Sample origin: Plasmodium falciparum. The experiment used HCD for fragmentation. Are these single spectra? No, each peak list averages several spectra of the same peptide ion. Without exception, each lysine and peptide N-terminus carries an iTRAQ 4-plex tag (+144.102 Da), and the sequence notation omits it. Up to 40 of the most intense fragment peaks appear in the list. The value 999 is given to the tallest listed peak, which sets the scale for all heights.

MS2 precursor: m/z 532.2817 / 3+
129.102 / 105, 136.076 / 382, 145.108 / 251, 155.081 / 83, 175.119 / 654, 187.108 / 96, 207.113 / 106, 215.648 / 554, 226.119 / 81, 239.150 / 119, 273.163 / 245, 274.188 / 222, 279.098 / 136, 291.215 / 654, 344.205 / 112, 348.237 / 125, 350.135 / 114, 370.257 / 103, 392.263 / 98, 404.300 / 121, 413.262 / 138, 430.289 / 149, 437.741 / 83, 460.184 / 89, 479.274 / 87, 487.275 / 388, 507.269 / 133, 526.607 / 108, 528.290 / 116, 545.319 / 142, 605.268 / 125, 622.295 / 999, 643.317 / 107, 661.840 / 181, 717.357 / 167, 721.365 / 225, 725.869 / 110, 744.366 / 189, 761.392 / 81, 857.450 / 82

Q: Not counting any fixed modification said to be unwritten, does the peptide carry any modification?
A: None to report.

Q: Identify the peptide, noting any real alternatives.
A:
  QAYDVLTDDVRR (confidence 0.99)

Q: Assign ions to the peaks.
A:
136.076	Imm-Y
145.108	tag ion
175.119	y1
215.648	y3^2
279.098	int YD
344.205	b2
350.135	int AYD
413.262	y3-17
430.289	y3
437.741	y7^2
479.274	a3
487.275	y8^2
507.269	b3
526.607	parent-17^3
528.290	y4-17
545.319	y4
605.268	b4-17
622.295	b4
643.317	y5-17
661.840	y11^2
721.365	b5
744.366	y6-17
761.392	y6
857.450	y7-17